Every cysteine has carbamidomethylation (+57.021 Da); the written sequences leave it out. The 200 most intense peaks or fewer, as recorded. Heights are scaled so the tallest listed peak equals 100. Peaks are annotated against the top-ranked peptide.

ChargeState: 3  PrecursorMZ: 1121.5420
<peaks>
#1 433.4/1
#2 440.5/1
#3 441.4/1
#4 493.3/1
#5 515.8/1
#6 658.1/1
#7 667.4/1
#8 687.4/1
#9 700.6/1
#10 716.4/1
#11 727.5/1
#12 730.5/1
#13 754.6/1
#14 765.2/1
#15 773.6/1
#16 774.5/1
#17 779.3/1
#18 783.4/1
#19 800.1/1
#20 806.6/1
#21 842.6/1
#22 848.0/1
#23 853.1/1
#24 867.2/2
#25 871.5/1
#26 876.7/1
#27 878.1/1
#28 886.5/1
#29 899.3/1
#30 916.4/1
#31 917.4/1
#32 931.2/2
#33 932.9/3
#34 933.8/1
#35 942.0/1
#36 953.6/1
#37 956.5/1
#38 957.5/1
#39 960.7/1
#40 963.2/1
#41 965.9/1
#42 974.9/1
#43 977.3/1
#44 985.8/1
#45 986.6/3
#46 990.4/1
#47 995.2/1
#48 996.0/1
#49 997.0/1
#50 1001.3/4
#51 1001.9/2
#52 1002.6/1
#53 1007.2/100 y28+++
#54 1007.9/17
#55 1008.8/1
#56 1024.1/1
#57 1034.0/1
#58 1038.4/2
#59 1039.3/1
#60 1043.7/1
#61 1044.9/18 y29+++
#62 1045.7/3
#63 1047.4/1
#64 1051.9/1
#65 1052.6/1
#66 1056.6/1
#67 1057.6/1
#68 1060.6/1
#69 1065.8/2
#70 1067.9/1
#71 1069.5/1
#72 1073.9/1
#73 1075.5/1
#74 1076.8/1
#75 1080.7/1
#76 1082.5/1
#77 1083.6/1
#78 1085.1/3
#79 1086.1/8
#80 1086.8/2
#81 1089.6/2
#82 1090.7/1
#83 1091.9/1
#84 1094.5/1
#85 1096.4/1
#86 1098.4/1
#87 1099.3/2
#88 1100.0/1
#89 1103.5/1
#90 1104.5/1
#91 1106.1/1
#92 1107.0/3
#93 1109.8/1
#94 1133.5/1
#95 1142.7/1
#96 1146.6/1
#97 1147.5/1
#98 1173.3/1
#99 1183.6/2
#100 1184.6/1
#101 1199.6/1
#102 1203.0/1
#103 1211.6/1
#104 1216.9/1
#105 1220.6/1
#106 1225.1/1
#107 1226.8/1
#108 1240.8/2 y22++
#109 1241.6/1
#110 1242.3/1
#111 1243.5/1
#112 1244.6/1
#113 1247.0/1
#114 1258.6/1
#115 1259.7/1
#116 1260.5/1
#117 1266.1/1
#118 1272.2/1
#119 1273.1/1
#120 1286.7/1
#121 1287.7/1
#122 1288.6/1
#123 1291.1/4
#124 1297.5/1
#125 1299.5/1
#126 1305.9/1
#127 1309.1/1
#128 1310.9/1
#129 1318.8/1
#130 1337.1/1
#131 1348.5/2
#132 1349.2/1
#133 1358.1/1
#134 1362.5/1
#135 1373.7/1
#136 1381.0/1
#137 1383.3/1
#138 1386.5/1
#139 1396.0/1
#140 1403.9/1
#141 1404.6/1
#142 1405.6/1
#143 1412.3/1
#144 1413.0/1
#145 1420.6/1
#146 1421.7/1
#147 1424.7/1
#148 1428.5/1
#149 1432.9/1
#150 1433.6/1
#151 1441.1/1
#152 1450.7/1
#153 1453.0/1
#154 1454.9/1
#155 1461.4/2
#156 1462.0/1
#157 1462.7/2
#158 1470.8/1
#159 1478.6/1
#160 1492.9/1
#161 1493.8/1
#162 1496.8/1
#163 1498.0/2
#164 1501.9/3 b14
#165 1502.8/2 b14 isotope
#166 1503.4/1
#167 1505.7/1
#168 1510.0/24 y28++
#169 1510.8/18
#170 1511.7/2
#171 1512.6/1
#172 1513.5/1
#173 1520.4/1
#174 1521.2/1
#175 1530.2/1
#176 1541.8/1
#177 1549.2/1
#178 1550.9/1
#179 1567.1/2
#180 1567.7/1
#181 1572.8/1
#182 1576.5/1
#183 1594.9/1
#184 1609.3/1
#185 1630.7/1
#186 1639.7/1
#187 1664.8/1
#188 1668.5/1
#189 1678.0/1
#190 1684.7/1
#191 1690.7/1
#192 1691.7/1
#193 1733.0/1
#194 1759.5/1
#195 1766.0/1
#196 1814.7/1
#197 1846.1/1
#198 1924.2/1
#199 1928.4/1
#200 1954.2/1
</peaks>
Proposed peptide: MVIPGGIDVNTYLQKPSQGM[Oxidation]TSADDFFQGTK with an M+1 precursor
Match confidence: 55%
Runners-up: MVIPGGIDVN[Deamidated]TYLQKPSQGM[Oxidation]TSADDFFQGTK - 10%; MVIPGGIDVNTYLQ[Deamidated]KPSQGM[Oxidation]TSADDFFQGTK - 5%; another sequence or form - 30%

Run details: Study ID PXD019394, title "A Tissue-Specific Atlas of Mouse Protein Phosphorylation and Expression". The sample was obtained from Mus musculus. Conditions of this sample: run type: fraction series; material: brain; extract: whole proteome, in-gel tryptic digest; fraction: 6. Proteolysis was carried out with trypsin. Acquired on LTQ Orbitrap with CID. Fragments were measured at unit resolution, so match them within 0.5 m/z.